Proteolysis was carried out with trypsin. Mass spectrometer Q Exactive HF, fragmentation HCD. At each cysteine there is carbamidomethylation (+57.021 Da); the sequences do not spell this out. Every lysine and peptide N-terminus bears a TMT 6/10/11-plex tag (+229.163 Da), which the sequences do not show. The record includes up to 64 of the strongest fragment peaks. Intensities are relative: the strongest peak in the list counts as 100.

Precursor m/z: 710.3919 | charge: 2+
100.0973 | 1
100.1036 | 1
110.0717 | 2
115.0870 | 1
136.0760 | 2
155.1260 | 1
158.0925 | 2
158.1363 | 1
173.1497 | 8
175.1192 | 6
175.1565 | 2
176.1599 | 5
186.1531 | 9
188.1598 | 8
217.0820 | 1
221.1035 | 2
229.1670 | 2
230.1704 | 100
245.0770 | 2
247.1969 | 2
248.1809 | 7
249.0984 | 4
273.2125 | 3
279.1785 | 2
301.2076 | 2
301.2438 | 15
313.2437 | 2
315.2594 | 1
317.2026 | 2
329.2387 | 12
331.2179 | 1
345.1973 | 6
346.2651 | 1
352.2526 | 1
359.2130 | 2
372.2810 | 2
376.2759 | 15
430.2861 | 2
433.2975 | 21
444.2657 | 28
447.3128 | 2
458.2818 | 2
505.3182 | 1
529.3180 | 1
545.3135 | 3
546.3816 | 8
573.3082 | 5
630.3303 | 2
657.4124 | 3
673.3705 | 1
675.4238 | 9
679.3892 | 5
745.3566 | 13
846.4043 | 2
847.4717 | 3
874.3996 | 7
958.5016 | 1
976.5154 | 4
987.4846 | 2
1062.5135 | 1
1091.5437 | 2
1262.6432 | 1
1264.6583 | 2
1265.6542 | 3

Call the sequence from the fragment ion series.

Neutral precursor mass: 1418.769 Da, from m/z 710.3919 at charge 2+.

y series, C-terminal end first, starting from the mass of water plus a proton (19.018):
y1 376.2759: +357.2581 = K(+229.16)
y2 433.2975: +57.0216 = G
y3 546.3816: +113.0841 = L/I
y4 675.4238: +129.0422 = E
y6 847.4717: +172.0479 = a gap, perhaps D + G
y7 976.5154: +129.0437 = E
y8 1091.5437: +115.0283 = D
Delta mass, final y ion to intact peptide (MH+): 328.23 = V with the terminal +229.16

b ladder (N-terminus first), start = proton (1.007):
b1 329.2387: +328.2314 = V with the terminal +229.16
b2 444.2657: +115.0270 = D
b3 573.3082: +129.0425 = E
b4 630.3303: +57.0221 = G
b5 745.3566: +115.0263 = D
b6 874.3996: +129.0430 = E
b7 987.4846: +113.0850 = L/I
How far from the last b ion to MH+ minus water? 414.28 = a gap, perhaps G + K(+229.16)

VDEGDEIGK, calculated mass 1418.766 Da, is the peptide that was matched. These steps cannot tell L from I.

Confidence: 99%
Interpreted peaks:
217.08 → internal DE-CO
230.17 → tag ion
245.08 → internal DE
301.24 → a1
329.24 → b1
376.28 → y1
433.30 → y2
444.27 → b2
545.31 → a3
546.38 → y3
573.31 → b3
630.33 → b4
657.41 → y4-H2O
675.42 → y4
745.36 → b5
846.40 → a6
847.47 → y6
874.40 → b6
958.50 → y7-H2O
976.52 → y7
987.48 → b7
1091.54 → y8